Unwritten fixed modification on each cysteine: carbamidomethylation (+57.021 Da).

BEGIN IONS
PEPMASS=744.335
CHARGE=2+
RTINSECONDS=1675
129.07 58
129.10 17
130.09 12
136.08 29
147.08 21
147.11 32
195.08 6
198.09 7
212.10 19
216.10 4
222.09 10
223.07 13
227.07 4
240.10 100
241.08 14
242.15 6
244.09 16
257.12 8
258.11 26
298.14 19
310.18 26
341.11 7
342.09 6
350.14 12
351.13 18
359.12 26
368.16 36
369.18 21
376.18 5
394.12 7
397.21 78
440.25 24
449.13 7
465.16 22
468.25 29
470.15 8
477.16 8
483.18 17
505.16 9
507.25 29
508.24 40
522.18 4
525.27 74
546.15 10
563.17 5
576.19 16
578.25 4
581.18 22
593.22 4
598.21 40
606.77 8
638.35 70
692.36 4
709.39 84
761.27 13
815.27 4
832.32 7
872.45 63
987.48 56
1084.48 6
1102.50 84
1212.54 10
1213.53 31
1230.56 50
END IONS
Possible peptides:
1. EQQDDYAIQSYK (confidence 0.99)
Formula: C64H94N16O25; Bonds covered: 10 of 11; Protein match: acetyl-CoA C-acetyltransferase (SMACR_04779, A0A8S9A127); Location: 207-218
Interpreted peaks: 147.11 y(1), 310.18 y(2), 397.21 y(3), 525.27 y(4), 638.35 y(5), 709.39 y(6), 872.45 y(7), 987.48 y(8), 1102.50 y(9), 1230.56 y(10), 258.11 b(2), 129.10 y(1)-H2O, 130.09 y(1)-NH3, 507.25 y(4)-H2O, 508.24 y(4)-NH3, 692.36 y(6)-NH3, 1212.54 y(10)-H2O, 1213.53 y(10)-NH3, 606.77 y(10)-H2O 2+, 240.10 b(2)-H2O, 241.08 b(2)-NH3, 368.16 b(3)-H2O, 483.18 b(4)-H2O, 598.21 b(5)-H2O, 761.27 b(6)-H2O, 832.32 b(7)-H2O, 198.09 internal QS-H2O, 216.10 internal QS, 242.15 internal IQ, 244.09 internal QD, 257.12 internal QQ, 350.14 internal DYA, 359.12 internal QDD, 394.12 internal DDY, 465.16 internal DDYA, 522.18 internal QDDY, 136.08 immonium Y

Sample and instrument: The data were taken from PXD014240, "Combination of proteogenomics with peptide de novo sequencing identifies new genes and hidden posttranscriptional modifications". This one is from Sordaria macrospora. Experimental condition: strain: R19027 (wild type); genotype: wild type; genome: PRJNA391581; material: mycelium; time: 7 days; medium: BMM liquid medium; method: trypsin digestion, pH 8. Enzymatic digestion was performed using trypsin.